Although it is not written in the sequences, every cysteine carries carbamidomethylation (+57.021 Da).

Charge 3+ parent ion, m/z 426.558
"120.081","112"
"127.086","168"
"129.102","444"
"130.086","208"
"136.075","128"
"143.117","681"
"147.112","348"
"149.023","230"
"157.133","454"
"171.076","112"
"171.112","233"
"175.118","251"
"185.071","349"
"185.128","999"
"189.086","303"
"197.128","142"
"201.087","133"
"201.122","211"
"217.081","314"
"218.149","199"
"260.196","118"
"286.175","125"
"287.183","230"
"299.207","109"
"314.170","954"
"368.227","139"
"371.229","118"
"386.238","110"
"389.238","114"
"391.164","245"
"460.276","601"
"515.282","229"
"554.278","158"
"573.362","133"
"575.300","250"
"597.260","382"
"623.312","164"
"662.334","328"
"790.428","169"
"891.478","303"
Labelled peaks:
147.11 → y1+ +K
218.15 → y2+ +A
460.28 → y4+ +EL
575.30 → y5+ +D
662.33 → y6+ +S
299.21 → b3+ +KAV
386.24 → b4+ +S
515.28 → b5+ +E
129.10 → y1-H2O+
130.09 → y1-NH3+
201.12 → y2-NH3+
368.23 → b4-H2O+
314.17 → int. ELA
Possible peptides:
#1 KAVSETSDELAK, 99%
Mods: none
Molecular formula: C53H92N14O22
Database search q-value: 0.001
Termini: one end was not made by the enzyme

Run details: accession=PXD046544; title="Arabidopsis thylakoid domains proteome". Sample from Arabidopsis thaliana. The sample: strain: Col-0; genotype: wild type; material: thylakoid grana fraction. Digestion protease: trypsin. Setup: Q Exactive, HCD.